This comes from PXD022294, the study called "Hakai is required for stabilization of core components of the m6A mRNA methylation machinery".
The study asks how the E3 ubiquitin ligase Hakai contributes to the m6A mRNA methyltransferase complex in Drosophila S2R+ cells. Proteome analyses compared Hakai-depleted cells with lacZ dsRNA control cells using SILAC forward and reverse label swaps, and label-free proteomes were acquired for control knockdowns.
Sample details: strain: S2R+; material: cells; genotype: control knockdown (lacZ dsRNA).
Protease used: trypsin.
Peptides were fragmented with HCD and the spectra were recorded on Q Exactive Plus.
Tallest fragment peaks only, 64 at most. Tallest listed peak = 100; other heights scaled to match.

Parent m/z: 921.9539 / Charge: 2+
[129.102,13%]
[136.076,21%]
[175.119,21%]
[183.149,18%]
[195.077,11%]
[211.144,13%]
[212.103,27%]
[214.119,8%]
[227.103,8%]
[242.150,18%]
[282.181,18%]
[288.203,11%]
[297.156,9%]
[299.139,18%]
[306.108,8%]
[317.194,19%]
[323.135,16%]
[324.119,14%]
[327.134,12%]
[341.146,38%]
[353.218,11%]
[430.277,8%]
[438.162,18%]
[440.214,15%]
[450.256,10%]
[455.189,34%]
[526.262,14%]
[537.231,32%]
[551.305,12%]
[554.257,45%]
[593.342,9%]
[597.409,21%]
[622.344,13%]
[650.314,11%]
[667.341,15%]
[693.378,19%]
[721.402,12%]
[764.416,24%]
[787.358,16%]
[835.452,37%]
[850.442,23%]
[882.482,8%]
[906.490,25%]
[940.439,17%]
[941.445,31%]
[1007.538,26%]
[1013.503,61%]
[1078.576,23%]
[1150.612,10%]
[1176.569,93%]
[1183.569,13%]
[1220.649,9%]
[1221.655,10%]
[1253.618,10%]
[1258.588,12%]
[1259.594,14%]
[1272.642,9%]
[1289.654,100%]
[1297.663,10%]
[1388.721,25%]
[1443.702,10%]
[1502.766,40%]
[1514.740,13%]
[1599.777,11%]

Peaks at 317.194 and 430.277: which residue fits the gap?
The residue matching the gap of 113.083 is leucine or isoleucine (L/I), residue mass 113.084.

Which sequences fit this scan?
NPENVLYYEQYIAAR
Confidence: 0.99

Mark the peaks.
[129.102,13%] [unassigned]
[136.076,21%] [Imm-Y]
[175.119,21%] [y1]
[183.149,18%] [unassigned]
[195.077,11%] [b2-NH3]
[211.144,13%] [unassigned]
[212.103,27%] [b2]
[214.119,8%] [int. NV]
[227.103,8%] [int. PE]
[242.150,18%] [unassigned]
[282.181,18%] [unassigned]
[288.203,11%] [unassigned]
[297.156,9%] [unassigned]
[299.139,18%] [int. YY-CO]
[306.108,8%] [unassigned]
[317.194,19%] [y3]
[323.135,16%] [b3-H2O]
[324.119,14%] [b3-NH3]
[327.134,12%] [int. YY]
[341.146,38%] [b3]
[353.218,11%] [unassigned]
[430.277,8%] [y4]
[438.162,18%] [b4-NH3]
[440.214,15%] [int. PENV]
[450.256,10%] [unassigned]
[455.189,34%] [b4]
[526.262,14%] [a5]
[537.231,32%] [b5-NH3]
[551.305,12%] [unassigned]
[554.257,45%] [b5]
[593.342,9%] [y5]
[597.409,21%] [unassigned]
[622.344,13%] [unassigned]
[650.314,11%] [b6-NH3]
[667.341,15%] [b6]
[693.378,19%] [unassigned]
[721.402,12%] [y6]
[764.416,24%] [unassigned]
[787.358,16%] [unassigned]
[835.452,37%] [unassigned]
[850.442,23%] [y7]
[882.482,8%] [unassigned]
[906.490,25%] [unassigned]
[940.439,17%] [unassigned]
[941.445,31%] [unassigned]
[1007.538,26%] [unassigned]
[1013.503,61%] [y8]
[1078.576,23%] [unassigned]
[1150.612,10%] [unassigned]
[1176.569,93%] [y9]
[1183.569,13%] [unassigned]
[1220.649,9%] [unassigned]
[1221.655,10%] [unassigned]
[1253.618,10%] [unassigned]
[1258.588,12%] [unassigned]
[1259.594,14%] [unassigned]
[1272.642,9%] [unassigned]
[1289.654,100%] [y10]
[1297.663,10%] [unassigned]
[1388.721,25%] [y11]
[1443.702,10%] [unassigned]
[1502.766,40%] [y12]
[1514.740,13%] [unassigned]
[1599.777,11%] [unassigned]
Likely interfering peptide: DAKEQSQPSSSLPIAAAATAAAAATTTTK (3+), giving y4 450.256, y5 551.305, y6 622.344, y7 693.378, y8 764.416, b7 787.358, y9 835.452, y10 906.490, y11 1007.538, y12 1078.576, y14 1220.649, b12 1258.588